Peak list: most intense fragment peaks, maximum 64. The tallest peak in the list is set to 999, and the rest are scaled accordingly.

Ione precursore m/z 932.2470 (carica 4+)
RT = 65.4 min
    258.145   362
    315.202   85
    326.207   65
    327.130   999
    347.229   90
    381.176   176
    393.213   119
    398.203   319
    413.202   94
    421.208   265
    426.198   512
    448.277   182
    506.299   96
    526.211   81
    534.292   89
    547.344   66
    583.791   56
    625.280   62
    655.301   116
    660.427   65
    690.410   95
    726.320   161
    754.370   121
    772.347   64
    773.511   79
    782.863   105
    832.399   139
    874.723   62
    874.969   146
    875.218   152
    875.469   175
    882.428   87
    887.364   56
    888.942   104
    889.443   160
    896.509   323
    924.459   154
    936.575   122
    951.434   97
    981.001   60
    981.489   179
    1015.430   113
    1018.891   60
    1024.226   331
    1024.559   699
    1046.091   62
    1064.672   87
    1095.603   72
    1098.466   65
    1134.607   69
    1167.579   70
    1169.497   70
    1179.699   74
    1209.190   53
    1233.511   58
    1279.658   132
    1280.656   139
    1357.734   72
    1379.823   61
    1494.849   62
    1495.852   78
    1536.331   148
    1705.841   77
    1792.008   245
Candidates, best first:
1. TQPNDVPFIC[Carbamidomethyl]HVQVQ[Deamidated]GLPSLDSLDKYLLVTSLK, probability 70%
2. TQPNDVPFIC[Carbamidomethyl]HVQ[Deamidated]VQGLPSLDSLDKYLLVTSLK, probability 5%
3. TQPNDVPFIC[Carbamidomethyl]HVQVQGLPSLDSLDKYLLVTSLK selected as M+1, probability 5%
4. something else, probability 20%
From protein: TldD/PmbA family (COPRO5265_1275, B5Y9Y1)
Protein positions: 325-357
Species: Coprothermobacter proteolyticus
Measured neutral mass: 3724.959 Da
Annotated peaks, taking the likeliest candidate:
327.130	PND internal
347.229	y3
413.202	PSLD internal
426.198	PNDV internal
448.277	y4
547.344	y5
655.301	b6
660.427	y6
690.410	y12^2+
754.370	PFIC[Carbamidomethyl]HV internal
773.511	y7
874.969	y31^4+
875.218	y31^4+ 13C
875.469	y31^4+ 13C2
896.509	y16^2+
936.575	y8
1024.559	y27^3+
1046.091	y19^2+
1064.672	y9
1095.603	y20^2+
1179.699	y10
1209.190	y22^2+
1357.734	y24^2+
1379.823	y12
1494.849	y13
1495.852	y13 13C
1536.331	y27^2+
1792.008	y16

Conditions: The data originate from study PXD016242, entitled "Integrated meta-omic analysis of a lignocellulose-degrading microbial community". Conditions of this sample: organism: SEM1b microbial consortium (Ruminiclostridium thermocellum, Coprothermobacter proteolyticus, Methanothermobacter thermautotrophicus and others); material: cells from culture; medium: spruce cellulose medium; time: 23 h. Proteins were digested with trypsin. Tandem mass spectra were obtained on Q Exactive by means of HCD fragmentation.